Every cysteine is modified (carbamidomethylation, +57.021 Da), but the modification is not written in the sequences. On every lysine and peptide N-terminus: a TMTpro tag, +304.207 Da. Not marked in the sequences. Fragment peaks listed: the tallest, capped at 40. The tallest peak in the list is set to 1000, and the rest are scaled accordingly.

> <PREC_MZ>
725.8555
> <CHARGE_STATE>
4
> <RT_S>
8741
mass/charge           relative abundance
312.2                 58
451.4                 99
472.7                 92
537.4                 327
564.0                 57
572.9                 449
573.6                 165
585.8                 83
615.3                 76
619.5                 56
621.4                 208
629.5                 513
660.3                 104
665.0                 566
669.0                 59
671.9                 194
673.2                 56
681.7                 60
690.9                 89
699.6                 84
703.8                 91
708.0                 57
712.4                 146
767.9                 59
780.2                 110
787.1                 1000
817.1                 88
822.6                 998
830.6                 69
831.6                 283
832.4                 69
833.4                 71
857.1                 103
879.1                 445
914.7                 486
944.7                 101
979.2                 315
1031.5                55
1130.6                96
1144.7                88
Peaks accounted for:
y2 312.2
y9^2 585.8
y10^2 621.4
y11^2 671.9
y13^2 787.1
y14^2 822.6
y15^2 879.1
y16^2 914.7
y17^2 979.2
y18^3 690.9
b2 615.3
b4 831.6
b5 944.7
b6^2 537.4
b7 1144.7
b7^2 572.9
b8^2 629.5
b9^2 665.0
b11^2 780.2
b12^2 830.6
y12-H2O^2 712.4
b13-H2O^2 857.1
b4+i 832.4
Possible sequences:
* YFTDLEALAMVTAAFCHDIDHR (0.99)
PTMs: only the fixed ones
Precursor mass error: -1.0 ppm
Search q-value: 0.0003
Organism: Mus musculus
Precursor neutral mass: 2899.393 Da
Stretches of unproven order: Y1-F2, T3-D4, M10-V11, A14-D20, H21-R22

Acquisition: Taxon: Mus musculus. Half retinas extracted in methanol:acetonitrile:water, protein pellets resolubilized, reduced, alkylated, trypsin digested, C18 cleaned, TMTpro 16-plex labelled with pooled carrier; nanoLC 180 min on Orbitrap Eclipse with FAIMS, SPS MS3 real-time search, positive mode. Experimental condition: material: retina; mixed conditions: nine mouse strains at 4, 12 and 18 months, both sexes, plus pooled carrier channel. Digestion of the proteins employed trypsin. MS/MS on Orbitrap Eclipse, fragmentation by CID. Expect fragment mass errors of up to 0.5 m/z.